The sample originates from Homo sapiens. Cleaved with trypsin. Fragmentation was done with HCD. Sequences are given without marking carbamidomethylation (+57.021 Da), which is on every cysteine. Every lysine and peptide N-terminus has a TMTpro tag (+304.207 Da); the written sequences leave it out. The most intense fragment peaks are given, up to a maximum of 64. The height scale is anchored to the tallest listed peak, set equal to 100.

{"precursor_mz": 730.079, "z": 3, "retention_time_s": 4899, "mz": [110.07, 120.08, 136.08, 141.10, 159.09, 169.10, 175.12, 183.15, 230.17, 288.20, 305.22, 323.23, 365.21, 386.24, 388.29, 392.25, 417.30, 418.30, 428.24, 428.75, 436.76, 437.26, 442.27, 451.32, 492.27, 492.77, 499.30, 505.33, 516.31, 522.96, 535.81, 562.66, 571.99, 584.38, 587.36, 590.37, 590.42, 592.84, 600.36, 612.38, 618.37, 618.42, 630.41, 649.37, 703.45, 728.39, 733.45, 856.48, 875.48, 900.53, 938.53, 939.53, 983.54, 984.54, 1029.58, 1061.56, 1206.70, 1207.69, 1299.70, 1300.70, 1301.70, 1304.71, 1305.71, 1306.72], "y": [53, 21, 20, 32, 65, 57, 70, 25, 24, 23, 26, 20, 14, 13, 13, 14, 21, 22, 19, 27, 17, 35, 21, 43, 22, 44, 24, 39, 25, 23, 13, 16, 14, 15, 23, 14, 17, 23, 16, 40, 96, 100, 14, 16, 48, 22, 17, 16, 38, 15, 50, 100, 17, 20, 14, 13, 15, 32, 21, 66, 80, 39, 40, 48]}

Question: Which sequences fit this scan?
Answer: HGLWGQPAVPLPDVELR (prob. 99%)

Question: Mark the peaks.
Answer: 175.12 (y1), 288.20 (y2), 516.31 (y4), 728.39 (y6), 938.53 (y8), 442.27 (b1), 499.30 (b2), 612.38 (b3), 428.24 (b5++), 983.54 (b6), 492.27 (b6++), 584.38 (a3), 110.07 (imm(H)), 159.09 (imm(W)), 305.22 (cleaved tag), 984.54 (b6 isotope)

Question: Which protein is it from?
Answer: DNA polymerase subunit gamma-1 (POLG, P54098), residues 110 to 126.

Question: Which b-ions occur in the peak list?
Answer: b1, b2, b3, b5 and b6.

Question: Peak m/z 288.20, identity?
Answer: m/z 288.20 is assigned as y2, that is, the last 2 residues (LR), charge 1+.